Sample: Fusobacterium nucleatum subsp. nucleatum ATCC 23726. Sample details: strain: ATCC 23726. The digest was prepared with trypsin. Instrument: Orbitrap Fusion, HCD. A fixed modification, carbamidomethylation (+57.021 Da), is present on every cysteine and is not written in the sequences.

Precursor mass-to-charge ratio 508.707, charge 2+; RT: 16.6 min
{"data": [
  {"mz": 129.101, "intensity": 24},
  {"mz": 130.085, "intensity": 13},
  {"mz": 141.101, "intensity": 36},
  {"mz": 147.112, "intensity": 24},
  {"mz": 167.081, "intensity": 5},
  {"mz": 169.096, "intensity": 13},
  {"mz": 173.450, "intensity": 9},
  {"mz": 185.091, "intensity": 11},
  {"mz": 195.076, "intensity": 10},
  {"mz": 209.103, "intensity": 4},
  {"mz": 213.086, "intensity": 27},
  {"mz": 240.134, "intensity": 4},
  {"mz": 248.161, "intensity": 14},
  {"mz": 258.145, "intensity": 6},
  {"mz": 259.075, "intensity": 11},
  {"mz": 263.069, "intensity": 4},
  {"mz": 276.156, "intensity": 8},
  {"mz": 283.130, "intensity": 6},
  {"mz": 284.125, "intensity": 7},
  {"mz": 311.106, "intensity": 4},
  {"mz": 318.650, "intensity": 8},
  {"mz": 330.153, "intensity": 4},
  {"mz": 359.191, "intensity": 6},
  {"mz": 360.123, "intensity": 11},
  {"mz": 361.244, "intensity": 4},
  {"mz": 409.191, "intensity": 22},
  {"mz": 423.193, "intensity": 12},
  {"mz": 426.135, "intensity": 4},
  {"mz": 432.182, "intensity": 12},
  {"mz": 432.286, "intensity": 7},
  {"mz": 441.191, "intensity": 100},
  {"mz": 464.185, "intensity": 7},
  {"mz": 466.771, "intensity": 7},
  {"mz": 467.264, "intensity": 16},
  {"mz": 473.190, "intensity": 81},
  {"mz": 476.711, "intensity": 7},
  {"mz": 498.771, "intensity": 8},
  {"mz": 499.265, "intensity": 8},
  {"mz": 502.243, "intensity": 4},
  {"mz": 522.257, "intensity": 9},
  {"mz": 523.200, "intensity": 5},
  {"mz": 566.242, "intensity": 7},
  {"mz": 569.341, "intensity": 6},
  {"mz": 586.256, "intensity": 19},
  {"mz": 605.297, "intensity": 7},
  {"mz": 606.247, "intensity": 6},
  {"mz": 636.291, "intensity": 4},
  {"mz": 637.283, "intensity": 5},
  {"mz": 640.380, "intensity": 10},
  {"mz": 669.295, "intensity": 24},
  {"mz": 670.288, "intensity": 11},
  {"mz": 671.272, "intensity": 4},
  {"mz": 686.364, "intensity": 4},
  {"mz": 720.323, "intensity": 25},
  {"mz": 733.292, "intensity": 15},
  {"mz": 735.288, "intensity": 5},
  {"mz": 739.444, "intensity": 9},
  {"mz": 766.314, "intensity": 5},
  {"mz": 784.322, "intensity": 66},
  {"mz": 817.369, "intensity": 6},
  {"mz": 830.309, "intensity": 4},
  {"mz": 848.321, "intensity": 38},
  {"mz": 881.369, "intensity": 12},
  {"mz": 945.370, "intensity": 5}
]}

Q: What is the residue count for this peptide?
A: 8 residues in total.

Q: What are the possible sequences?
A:
  APDM(ox)YM(ox)EK - 0.99

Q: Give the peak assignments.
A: 147.112 [y_1+] | 276.156 [y_2+] | 423.193 [y_3+] | 586.256 [y_4+] | 733.292 [y_5+] | 848.321 [y_6+] | 945.370 [y_7+] | 473.190 [y_7++] | 169.096 [b_2+] | 284.125 [b_3+] | 129.101 [y_1-H2O+] | 130.085 [y_1-NH3+] | 258.145 [y_2-H2O+] | 359.191 [y_3-CH4SO+] | 522.257 [y_4-CH4SO+] | 669.295 [y_5-CH4SO+] | 784.322 [y_6-CH4SO+] | 830.309 [y_6-H2O+] | 881.369 [y_7-CH4SO+] | 441.191 [y_7-CH4SO++] | 464.185 [y_7-H2O++] | 141.101 [a_2+] | 476.711 [precursor-CH4SO++] | 360.123 [internal-PDM(ox)] | 426.135 [internal-DM(ox)Y]

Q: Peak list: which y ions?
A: y1, y2, y3, y4, y5, y6 and y7.

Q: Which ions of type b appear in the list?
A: b2 and b3.

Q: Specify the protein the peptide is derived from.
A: Fructose-1,6-bisphosphatase (glpX, D5RCD7), residues 125 to 132.

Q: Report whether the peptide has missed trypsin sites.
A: Missed sites: 0.